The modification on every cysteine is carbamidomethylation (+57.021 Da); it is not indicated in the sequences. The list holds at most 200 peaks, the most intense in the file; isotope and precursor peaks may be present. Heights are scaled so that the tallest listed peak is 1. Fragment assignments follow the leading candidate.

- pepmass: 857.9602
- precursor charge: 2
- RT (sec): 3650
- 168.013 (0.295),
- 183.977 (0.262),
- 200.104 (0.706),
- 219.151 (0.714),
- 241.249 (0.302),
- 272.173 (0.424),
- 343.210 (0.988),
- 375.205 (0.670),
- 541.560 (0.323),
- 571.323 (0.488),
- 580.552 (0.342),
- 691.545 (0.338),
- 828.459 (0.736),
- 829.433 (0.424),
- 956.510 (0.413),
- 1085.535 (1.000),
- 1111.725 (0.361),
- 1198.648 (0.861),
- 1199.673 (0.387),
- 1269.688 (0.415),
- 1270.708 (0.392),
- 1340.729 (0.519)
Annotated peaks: 200.10 -> internal QA, 219.15 -> a2, 272.17 -> y2, 343.21 -> y3, 375.21 -> b3, 571.32 -> y5, 828.46 -> y8, 956.51 -> y9, 1198.65 -> y11, 1269.69 -> y12, 1340.73 -> y13
Best match: FVQAALEQSGLLDAPR, probability 99%
Formula: C76H123N21O24; Precursor error: +0.5 ppm; Explained intensity: 61%; Cleavages seen: 8 of 15; Protein: Uncharacterized protein Rv2627c (Rv2627c, P9WL67); Residues: 391-406; Species: Mycobacterium tuberculosis; Residues whose order the peaks leave open: F1-Q3, L6-E7, S9-L11, L12-D13, P15-R16

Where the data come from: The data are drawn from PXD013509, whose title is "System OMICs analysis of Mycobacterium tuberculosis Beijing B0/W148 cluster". The sample is from Mycobacterium tuberculosis. Recorded for this sample: material: cells; medium: Middlebrook 7H9 with OADC; extract: whole-cell lysate, in-gel trypsin digest. The digestion used trypsin. Acquisition was done on Q Exactive.